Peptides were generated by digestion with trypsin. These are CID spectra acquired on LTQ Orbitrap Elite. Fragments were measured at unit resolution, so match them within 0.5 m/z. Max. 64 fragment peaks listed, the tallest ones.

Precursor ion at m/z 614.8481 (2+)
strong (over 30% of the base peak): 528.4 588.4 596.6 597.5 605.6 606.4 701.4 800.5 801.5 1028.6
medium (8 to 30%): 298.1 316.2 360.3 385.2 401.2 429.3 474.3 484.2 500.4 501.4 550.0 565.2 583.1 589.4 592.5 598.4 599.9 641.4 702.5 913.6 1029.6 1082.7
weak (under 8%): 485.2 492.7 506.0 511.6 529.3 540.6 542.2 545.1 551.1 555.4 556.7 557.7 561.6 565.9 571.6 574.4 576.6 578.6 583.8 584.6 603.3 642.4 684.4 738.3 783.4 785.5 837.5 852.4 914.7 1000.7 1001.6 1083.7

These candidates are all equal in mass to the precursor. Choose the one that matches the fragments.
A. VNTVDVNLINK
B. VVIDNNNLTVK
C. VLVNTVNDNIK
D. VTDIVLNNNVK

Answer: D

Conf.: almost certain
Peaks accounted for: {"298.1": "b3-H2O", "316.2": "b3", "360.3": "y3", "429.3": "b4", "474.3": "y4", "528.4": "b5", "529.3": "b5 isotope", "588.4": "y5", "589.4": "y5 isotope", "605.6": "parent-H2O(2+)", "641.4": "b6", "642.4": "b6 isotope", "684.4": "y6-NH3", "701.4": "y6", "702.5": "y6 isotope", "800.5": "y7", "801.5": "y7 isotope", "852.4": "b8-NH3", "913.6": "y8", "914.7": "y8 isotope", "1028.6": "y9", "1029.6": "y9 isotope", "1082.7": "b10", "1083.7": "b10 isotope"}